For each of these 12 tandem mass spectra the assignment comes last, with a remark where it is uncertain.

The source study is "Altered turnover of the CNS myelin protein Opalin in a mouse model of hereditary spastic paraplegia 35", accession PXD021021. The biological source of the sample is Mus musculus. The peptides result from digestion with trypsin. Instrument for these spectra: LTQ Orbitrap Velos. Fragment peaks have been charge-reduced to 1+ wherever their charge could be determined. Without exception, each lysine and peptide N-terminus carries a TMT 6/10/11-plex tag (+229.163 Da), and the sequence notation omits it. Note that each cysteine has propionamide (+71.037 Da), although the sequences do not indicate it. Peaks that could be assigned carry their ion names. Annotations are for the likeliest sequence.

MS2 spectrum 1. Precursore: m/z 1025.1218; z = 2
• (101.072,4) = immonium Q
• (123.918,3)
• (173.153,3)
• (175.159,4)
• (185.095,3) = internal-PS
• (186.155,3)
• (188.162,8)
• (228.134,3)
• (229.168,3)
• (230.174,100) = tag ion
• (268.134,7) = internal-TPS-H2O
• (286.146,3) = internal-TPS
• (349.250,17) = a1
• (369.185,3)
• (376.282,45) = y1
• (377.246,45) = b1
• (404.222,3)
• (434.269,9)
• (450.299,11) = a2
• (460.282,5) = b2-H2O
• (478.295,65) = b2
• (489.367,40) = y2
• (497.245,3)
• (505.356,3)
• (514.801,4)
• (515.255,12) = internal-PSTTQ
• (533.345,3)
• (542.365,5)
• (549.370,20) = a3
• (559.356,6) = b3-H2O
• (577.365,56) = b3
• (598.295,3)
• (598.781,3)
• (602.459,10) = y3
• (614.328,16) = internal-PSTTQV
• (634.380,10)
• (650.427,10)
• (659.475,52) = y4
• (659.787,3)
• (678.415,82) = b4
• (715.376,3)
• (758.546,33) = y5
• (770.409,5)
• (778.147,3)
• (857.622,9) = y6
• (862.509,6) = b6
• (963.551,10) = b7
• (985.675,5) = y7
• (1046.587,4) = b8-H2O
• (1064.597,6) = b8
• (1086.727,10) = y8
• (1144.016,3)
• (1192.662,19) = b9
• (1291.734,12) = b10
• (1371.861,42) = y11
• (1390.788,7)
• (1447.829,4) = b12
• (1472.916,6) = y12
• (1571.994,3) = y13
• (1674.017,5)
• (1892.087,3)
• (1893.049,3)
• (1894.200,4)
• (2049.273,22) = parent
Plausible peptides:
1. FTVTPSTTQVVGILK (99%)
Elemental formula: C89[13C]8H163N19[15N]2O26
Monoisotopic mass: 2048.2287 Da
Mass error: +0.2 ppm
Protein match: F-actin-capping protein subunit alpha-2 (Capza2, P47754)
Location: 179-193
Species: Mus musculus
Residues whose order the peaks leave open: P5-S6

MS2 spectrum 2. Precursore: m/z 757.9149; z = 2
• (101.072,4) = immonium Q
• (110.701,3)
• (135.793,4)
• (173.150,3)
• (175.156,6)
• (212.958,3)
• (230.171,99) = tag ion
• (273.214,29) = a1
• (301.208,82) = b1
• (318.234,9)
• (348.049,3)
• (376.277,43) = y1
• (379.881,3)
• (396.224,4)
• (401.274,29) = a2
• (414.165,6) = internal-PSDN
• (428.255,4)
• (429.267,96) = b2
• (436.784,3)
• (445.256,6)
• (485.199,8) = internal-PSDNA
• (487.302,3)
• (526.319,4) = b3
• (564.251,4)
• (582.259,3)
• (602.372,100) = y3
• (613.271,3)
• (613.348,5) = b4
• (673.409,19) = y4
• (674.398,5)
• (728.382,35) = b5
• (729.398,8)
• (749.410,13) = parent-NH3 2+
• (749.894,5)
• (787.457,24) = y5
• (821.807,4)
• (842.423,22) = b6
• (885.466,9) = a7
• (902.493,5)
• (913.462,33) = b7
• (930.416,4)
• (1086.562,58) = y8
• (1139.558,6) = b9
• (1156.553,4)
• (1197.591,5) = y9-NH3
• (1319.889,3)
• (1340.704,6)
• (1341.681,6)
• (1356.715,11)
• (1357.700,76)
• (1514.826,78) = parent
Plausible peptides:
1. AQPSDNAPEK (99%)
Elemental formula: C59[13C]8H109N15[15N]2O22
Monoisotopic mass: 1513.8142 Da
Mass error: +0.7 ppm
Protein match: Myc box-dependent-interacting protein 1 (Bin1, O08539)
Location: 283-292
Species: Mus musculus
Residues whose order the peaks leave open: P8-E9

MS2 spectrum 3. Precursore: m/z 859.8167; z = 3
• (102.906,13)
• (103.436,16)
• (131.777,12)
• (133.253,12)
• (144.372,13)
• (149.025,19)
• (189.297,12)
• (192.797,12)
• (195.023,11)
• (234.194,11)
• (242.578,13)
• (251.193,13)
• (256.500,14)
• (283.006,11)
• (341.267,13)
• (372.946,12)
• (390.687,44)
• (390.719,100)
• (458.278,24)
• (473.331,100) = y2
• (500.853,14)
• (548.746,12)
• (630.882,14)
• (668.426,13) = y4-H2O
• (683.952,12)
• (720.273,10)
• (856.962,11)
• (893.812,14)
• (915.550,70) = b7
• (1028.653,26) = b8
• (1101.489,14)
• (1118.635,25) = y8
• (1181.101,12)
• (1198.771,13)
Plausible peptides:
1. LTFPGGLLIGCSPGFMNVPK (60%)

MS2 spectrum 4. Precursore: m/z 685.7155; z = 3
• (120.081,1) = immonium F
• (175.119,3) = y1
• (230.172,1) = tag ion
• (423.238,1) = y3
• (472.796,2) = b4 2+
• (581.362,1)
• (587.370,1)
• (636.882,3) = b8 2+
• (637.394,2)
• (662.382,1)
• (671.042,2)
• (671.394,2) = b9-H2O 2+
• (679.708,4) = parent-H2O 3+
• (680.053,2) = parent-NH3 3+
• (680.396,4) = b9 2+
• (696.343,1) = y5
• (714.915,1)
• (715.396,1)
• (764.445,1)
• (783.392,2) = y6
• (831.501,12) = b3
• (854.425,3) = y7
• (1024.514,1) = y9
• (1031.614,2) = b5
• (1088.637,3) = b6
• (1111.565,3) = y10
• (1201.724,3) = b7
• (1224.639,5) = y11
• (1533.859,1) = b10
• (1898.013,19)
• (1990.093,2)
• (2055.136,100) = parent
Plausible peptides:
1. KEDISGIASCVFTR (99%)
Elemental formula: C84[13C]8H153N21[15N]2O27S
Monoisotopic mass: 2054.1236 Da
Mass error: +0.5 ppm
Residues whose order the peaks leave open: K1-D3, F12-T13

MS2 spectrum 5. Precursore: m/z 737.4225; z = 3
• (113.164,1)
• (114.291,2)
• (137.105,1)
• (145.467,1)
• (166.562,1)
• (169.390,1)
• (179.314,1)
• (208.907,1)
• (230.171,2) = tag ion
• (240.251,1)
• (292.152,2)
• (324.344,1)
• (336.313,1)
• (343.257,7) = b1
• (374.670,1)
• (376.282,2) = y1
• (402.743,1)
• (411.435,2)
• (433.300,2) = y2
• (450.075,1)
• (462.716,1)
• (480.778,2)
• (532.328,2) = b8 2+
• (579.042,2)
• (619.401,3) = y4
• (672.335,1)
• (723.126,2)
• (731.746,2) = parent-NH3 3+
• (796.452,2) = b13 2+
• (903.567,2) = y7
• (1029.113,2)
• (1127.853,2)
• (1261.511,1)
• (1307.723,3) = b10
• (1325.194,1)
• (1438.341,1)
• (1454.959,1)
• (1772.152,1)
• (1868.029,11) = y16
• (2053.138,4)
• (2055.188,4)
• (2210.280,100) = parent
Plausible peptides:
1. IPALRGPEEDANVSVGK (90%)
Elemental formula: C91[13C]8H166N24[15N]2O30
Monoisotopic mass: 2209.2472 Da
Mass error: -0.7 ppm
Residues whose order the peaks leave open: P2-E8, E9-D10, A11-V13, S14-V15

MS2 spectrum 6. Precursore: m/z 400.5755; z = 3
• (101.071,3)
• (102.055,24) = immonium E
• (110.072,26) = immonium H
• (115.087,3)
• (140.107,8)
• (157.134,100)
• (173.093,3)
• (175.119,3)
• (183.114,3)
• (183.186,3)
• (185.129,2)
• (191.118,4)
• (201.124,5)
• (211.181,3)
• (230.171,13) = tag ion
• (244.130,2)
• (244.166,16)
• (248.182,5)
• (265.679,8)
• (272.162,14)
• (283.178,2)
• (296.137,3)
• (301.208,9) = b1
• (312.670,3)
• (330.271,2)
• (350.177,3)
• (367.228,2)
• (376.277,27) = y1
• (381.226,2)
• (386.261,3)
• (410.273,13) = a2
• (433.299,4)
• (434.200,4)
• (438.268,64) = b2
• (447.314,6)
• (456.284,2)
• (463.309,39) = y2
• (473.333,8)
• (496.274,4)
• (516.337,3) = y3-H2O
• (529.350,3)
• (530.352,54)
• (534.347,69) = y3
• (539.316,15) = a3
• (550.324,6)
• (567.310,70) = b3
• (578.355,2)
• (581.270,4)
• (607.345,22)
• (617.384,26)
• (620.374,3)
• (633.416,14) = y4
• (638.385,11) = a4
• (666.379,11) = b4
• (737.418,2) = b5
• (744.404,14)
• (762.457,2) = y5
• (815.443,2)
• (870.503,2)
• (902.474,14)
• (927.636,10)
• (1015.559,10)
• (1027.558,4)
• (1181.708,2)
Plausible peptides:
1. AHEVASK (99%)
Elemental formula: C47[13C]8H92N12[15N]2O15
Monoisotopic mass: 1198.7076 Da
Mass error: -2.4 ppm
Residues whose order the peaks leave open: none

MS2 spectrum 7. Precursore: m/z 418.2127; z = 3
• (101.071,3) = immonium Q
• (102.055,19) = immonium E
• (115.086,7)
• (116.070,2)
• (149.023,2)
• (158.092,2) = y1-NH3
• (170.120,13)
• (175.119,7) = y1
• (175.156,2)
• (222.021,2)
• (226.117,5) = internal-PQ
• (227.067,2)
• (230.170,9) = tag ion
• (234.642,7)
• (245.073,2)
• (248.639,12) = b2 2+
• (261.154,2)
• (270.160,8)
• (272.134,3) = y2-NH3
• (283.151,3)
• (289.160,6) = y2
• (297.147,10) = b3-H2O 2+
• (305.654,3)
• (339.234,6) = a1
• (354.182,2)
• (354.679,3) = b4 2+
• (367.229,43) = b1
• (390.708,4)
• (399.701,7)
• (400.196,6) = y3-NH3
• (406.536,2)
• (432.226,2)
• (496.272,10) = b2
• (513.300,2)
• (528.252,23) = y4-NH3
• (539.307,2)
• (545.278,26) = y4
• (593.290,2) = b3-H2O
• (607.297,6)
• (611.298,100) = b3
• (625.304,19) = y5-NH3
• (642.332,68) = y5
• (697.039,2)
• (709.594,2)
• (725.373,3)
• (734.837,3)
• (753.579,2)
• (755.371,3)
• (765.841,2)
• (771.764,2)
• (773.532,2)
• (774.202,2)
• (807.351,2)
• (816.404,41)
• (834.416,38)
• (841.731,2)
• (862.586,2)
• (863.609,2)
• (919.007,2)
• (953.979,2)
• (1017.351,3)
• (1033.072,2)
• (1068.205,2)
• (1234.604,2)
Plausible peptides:
1. HEDPQQNR (99%)
Elemental formula: C48[13C]4H82N17[15N]O18
Monoisotopic mass: 1251.6159 Da
Mass error: +0.3 ppm
Protein match: Calpain-5 (Capn5, O08688)
Location: 366-373
Species: Mus musculus
Residues whose order the peaks leave open: none

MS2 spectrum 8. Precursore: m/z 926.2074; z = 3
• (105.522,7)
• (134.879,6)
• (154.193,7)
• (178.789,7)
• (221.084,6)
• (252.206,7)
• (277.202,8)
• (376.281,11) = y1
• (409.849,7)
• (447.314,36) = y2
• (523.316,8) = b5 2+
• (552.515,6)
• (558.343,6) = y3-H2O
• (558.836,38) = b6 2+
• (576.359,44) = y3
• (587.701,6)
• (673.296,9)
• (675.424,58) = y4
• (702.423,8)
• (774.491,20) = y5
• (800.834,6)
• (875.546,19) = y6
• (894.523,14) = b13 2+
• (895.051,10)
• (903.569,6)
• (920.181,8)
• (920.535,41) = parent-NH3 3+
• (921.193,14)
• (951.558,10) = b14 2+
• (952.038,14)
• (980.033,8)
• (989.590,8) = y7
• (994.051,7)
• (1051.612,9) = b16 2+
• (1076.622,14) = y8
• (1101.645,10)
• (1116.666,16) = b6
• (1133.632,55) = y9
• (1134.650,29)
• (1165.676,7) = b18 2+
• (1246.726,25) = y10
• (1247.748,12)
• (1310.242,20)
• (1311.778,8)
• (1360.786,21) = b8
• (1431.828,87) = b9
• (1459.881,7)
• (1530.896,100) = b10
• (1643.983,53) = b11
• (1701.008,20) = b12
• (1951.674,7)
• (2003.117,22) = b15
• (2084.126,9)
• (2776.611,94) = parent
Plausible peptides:
1. ELKESAPFAVIGSNTVVEAK (99%)
Elemental formula: C117[13C]12H213N26[15N]3O37
Monoisotopic mass: 2775.5991 Da
Mass error: +0.5 ppm
Residues whose order the peaks leave open: E1-S5, P7-F8

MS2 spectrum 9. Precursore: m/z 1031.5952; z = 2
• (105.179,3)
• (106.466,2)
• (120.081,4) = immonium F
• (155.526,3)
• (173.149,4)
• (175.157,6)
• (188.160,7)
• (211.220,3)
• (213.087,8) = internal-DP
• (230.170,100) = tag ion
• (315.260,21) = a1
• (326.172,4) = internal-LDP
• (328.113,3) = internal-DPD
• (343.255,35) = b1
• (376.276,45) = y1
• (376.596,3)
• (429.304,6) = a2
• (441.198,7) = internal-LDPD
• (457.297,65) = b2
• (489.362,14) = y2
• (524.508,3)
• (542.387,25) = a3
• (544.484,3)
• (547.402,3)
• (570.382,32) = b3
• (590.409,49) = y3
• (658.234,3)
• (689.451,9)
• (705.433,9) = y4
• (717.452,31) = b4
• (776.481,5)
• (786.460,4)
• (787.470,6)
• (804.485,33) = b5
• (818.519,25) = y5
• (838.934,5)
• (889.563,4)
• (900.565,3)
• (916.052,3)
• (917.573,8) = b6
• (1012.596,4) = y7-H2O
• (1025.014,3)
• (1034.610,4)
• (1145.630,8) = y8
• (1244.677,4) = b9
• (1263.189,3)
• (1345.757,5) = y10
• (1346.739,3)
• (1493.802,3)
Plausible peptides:
1. LNLFSLDPDIDTLK (99%)
Elemental formula: C89[13C]8H158N18[15N]2O28
Monoisotopic mass: 2061.1764 Da
Mass error: -0.2 ppm
Protein match: Dedicator of cytokinesis protein 10 (Dock10, Q8BZN6)
Location: 357-370
Species: Mus musculus
Residues whose order the peaks leave open: D7-D9

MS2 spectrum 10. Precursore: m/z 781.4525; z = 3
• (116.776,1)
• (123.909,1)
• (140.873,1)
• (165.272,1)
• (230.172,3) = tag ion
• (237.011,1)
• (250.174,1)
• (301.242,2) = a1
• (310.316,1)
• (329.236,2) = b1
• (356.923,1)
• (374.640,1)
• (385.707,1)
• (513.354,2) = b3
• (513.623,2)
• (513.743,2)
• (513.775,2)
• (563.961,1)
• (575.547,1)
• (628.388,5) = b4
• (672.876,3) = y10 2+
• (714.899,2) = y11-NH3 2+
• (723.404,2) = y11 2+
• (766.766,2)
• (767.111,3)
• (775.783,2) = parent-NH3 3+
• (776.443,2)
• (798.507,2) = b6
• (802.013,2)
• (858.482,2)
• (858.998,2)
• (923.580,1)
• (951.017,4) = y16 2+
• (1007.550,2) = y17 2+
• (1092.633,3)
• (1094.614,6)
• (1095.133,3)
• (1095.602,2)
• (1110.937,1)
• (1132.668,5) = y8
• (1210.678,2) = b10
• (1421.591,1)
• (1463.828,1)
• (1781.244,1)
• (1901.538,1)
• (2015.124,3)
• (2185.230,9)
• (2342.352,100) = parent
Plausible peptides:
1. VLADLGVTPDKITNSGQR (90%)
Elemental formula: C96[13C]8H178N26[15N]2O32
Monoisotopic mass: 2341.3371 Da
Mass error: -0.6 ppm
Protein match: Protein kinase C epsilon type (Prkce, P16054)
Location: 302-319
Species: Mus musculus
Residues whose order the peaks leave open: L5-G6, P9-D10, K11-R18

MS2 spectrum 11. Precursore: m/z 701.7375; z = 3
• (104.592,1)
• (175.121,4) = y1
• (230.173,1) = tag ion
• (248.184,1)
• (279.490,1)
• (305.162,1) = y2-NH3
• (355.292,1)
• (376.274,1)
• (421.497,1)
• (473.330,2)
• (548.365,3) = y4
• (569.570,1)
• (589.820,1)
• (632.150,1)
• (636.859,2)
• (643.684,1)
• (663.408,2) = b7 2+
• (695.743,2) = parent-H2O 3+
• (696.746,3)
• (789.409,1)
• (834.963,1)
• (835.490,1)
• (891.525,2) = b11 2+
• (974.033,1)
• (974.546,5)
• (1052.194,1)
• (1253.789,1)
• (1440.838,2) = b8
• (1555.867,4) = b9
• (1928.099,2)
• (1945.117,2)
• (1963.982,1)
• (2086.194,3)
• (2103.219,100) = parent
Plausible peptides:
1. RKENPIEDDLIFR (90%)
Elemental formula: C88[13C]8H157N23[15N]2O27
Monoisotopic mass: 2102.1890 Da
Mass error: +0.8 ppm
Residues whose order the peaks leave open: R1-E7

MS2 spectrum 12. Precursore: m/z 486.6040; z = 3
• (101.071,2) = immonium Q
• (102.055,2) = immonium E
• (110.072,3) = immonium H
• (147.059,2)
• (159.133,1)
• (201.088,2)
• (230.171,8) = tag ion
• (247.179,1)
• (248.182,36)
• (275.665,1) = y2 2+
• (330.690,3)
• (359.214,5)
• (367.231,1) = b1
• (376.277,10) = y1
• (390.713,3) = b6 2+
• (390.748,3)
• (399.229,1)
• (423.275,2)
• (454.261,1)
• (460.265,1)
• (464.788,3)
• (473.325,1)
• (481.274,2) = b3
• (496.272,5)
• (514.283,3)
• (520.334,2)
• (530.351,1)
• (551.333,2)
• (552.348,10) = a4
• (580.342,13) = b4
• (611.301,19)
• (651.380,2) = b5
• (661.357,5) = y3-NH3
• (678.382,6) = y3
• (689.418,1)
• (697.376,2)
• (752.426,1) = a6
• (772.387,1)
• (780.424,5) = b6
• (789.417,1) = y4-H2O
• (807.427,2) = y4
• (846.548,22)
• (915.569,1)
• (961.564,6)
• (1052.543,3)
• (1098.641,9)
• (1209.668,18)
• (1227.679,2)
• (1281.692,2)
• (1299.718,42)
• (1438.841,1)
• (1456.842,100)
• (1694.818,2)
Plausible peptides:
1. HGGVAEQCK (90%)
Elemental formula: C56[13C]8H106N16[15N]2O18S
Monoisotopic mass: 1456.7862 Da
Mass error: +2.7 ppm
Protein match: Dedicator of cytokinesis protein 10 (Dock10, Q8BZN6)
Location: 1990-1998
Species: Mus musculus
Residues whose order the peaks leave open: none